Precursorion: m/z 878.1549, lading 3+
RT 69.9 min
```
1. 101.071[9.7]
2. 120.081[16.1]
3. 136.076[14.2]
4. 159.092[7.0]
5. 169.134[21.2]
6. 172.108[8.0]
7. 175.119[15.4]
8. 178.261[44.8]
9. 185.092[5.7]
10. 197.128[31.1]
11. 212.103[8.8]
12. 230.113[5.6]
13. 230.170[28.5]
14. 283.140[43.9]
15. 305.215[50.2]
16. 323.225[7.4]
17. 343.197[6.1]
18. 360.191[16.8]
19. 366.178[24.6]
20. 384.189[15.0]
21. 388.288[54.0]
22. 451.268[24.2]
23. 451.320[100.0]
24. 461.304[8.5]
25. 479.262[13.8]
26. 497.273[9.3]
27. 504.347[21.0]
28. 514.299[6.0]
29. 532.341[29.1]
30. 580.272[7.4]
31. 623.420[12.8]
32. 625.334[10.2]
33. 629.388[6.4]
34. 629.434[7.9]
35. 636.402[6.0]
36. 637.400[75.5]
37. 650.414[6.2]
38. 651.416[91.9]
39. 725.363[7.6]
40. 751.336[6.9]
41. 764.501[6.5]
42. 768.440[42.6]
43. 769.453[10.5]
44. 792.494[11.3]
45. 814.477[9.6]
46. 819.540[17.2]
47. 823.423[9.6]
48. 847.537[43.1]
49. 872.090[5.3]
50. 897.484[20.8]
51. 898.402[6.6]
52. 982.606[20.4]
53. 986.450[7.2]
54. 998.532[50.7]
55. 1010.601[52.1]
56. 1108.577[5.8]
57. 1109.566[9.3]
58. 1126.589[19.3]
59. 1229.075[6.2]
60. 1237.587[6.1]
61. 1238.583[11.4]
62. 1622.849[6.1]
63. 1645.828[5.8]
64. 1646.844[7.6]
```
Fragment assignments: imm Q 101.07 | imm F 120.08 | imm Y 136.08 | imm W 159.09 | internal PV-28 169.13 | internal PV 197.13 | internal QT-18 212.10 | internal QT 230.11 | internal PGQ 283.14 | tag ion 305.22 | internal QTL 343.20 | internal PVY 360.19 | internal PGQT 384.19 | y(1) 451.32 | internal PGQTL 497.27 | internal AK[TMTpro] 504.35 | a(3) 623.42 | internal PGQTLQ 625.33 | internal K[TMTpro]PV 629.43 | y(2) 637.40 | b(3) 651.42 | y(3) 768.44 | internal K[TMTpro]PVY 792.49 | a(5) 819.54 | b(5) 847.54 | y(4) 897.48 | a(6) 982.61 | y(5) 998.53 | b(6) 1010.60 | y(6)-18 1108.58 | y(6)-17 1109.57 | y(6) 1126.59 | y(11) 1622.85
Best hit: FAK[TMTpro]PVYPGQTLQTEMWK[TMTpro]
Confidence in the match: firm, 99%
Lower-ranked matches: none
Modifications: a TMTpro tag on K3 and a TMTpro tag on K17 | Calculated monoisotopic mass: 2631.4380 Da | Bonds covered: 9 of 16 | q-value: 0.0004 | Source protein: Peroxisomal multifunctional enzyme type 2 (Hsd17b4, P51660) | Position in protein: 562-578 | Organism: Mus musculus | Neutral mass: 2631.443 Da

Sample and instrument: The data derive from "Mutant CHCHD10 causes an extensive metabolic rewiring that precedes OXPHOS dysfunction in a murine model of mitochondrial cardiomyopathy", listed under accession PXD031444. Organism(s): Mus musculus. Conditions of this sample: material: heart. Peptides were produced with trypsin as the protease. Fragmentation: HCD; instrument: Orbitrap Fusion Lumos.